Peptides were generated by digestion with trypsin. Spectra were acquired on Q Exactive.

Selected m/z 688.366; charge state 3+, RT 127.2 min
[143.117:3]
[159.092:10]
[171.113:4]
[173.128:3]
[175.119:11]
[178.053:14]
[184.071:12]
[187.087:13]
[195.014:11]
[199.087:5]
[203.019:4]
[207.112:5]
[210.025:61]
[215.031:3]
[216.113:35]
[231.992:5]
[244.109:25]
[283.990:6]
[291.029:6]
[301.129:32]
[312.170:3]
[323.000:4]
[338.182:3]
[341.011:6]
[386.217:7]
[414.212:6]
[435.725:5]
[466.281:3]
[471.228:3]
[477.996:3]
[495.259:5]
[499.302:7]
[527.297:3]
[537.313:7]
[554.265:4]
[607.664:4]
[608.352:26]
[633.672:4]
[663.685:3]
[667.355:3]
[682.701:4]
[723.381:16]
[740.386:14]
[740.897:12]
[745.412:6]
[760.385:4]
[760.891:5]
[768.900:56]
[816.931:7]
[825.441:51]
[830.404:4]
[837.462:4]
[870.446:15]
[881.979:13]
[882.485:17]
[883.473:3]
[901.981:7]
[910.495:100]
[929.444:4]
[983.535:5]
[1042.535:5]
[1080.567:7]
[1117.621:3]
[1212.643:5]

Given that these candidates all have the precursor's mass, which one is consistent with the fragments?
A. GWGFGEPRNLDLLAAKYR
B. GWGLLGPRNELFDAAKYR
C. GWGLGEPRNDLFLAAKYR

B, peptide GWGLLGPRNELFDAAKYR. Count of matched b and y ions: 9 for A, 20 for B and 12 for C.

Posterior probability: 0.99
Peak annotations: 143.117: int(GL-CO); 159.092: imm(W); 171.113: int(GL); 175.119: y1; 216.113: a2; 244.109: b2; 301.129: b3; 338.182: y2; 386.217: a4; 414.212: b4; 435.725: y7(2+); 466.281: y3; 499.302: a5; 527.297: b5; 537.313: y4; 608.352: y5; 723.381: y6; 740.386: y12(2+); 760.385: y13-NH3(2+); 760.891: y13-NH3(2+) isotope; 768.900: y13(2+); 816.931: y14-NH3(2+); 825.441: y14(2+); 837.462: b8; 870.446: y7; 881.979: y15(2+); 882.485: y15(2+) isotope; 901.981: y16-NH3(2+); 910.495: y16(2+); 983.535: y8; 1080.567: b10